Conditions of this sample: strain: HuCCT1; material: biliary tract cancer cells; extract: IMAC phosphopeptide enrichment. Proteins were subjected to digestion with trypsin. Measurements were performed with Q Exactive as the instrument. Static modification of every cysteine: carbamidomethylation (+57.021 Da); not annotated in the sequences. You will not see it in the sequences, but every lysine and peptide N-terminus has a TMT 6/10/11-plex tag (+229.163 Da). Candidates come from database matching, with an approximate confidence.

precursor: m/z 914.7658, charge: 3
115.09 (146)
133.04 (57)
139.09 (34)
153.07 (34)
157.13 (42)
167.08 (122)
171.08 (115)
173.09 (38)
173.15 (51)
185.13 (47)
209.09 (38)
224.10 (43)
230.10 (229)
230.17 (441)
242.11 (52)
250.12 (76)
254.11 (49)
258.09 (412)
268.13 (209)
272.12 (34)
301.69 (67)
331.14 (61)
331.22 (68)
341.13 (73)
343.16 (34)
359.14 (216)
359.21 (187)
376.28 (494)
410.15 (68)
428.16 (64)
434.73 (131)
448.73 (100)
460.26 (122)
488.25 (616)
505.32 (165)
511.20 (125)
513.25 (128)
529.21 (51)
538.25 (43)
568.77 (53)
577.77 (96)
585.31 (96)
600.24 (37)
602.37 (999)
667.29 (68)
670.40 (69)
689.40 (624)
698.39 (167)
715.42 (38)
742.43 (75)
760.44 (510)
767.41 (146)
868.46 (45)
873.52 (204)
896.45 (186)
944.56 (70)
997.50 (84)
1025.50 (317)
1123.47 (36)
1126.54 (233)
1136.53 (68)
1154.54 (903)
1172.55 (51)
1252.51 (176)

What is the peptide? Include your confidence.
EEPLS(ph)EEEPCTSTAIASPEK
Assignment confidence: near certain

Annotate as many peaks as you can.
602.37 -> y3, 1154.54 -> b8-H3PO4, 689.40 -> y4, 488.25 -> b2, 760.44 -> y5, 376.28 -> y1, 230.17 -> intact tag, 258.09 -> internal PC, 1025.50 -> b7-H3PO4, 230.10 -> internal PC-CO, 359.14 -> internal PCT, 873.52 -> y6, 359.21 -> b1, 896.45 -> b6-H3PO4, 1252.51 -> b8, 698.39 -> b4, 505.32 -> y2, 767.41 -> b5-H3PO4, 460.26 -> a2, 585.31 -> b3, 742.43 -> y5-H2O, 341.13 -> internal PCT-H2O, 944.56 -> y7, 670.40 -> a4, 331.22 -> a1, 301.69 -> y3++, 133.04 -> C(cam) immonium, 185.13 -> internal AI, 157.13 -> internal AI-CO, 173.09 -> internal TA, 1123.47 -> b7

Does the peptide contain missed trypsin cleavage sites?
None present.

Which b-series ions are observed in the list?
b1, b2, b3, b4, b7 and b8.

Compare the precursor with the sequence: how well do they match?
Calculated m/z 914.7659 implies an error of -0.2 ppm.

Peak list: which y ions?
y1, y2, y3, y4, y5, y6 and y7.